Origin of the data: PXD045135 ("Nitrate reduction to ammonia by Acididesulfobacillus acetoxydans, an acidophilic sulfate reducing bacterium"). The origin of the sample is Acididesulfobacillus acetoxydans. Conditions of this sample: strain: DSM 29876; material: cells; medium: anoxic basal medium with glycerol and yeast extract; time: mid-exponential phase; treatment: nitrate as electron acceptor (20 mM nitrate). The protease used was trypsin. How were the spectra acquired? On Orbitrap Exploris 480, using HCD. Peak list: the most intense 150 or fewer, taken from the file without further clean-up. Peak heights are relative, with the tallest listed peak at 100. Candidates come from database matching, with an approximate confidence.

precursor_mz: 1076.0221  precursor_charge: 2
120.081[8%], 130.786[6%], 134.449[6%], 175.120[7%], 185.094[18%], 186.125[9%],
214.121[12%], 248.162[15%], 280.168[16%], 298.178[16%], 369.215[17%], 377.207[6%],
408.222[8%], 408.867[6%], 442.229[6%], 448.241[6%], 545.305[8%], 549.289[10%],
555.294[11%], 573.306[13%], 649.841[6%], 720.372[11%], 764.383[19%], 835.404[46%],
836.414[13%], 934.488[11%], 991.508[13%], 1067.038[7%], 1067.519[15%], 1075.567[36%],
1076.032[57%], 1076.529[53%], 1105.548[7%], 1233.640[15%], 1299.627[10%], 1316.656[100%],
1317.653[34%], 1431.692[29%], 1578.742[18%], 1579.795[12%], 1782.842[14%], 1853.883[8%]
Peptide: PSIAGFFDPNNGGLSQTAETK (99%)
Modified residues: none; Elemental formula: C94H143N25O33; Monoisotopic mass: 2150.0280 Da; Precursor mass error: +0.8 ppm; Cleavages seen: 14 of 20; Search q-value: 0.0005; Protein: Uncharacterized protein (DEACI_0266, A0A8S0X2Z7); Location: 131-151; Neutral mass: 2150.030 Da; Cleavage: one end was not made by the enzyme; Residues whose order the peaks leave open: P1-S2, G5-F6, P9-N10, G13-L14, S15-Q16, T20-K21
Peak annotations: imm F (120.08); b2 (185.09); y2 (248.16); b3-H2O (280.17); b3 (298.18); b4 (369.22); y3 (377.21); b5-H2O (408.22); y4 (448.24); y5 (549.29); b6-H2O (555.29); b6 (573.31); b7 (720.37); y7 (764.38); b8 (835.40); b8 13C (836.41); y9 (934.49); y10 (991.51); p-H2O^2+ (1067.04); p-NH3^2+ (1067.52); p^2+ (1076.03); p^2+ 13C (1076.53); y11 (1105.55); y13-NH3 (1299.63); y13 (1316.66); y13 13C (1317.65); y14 (1431.69); y15 (1578.74); y17 (1782.84); y18 (1853.88)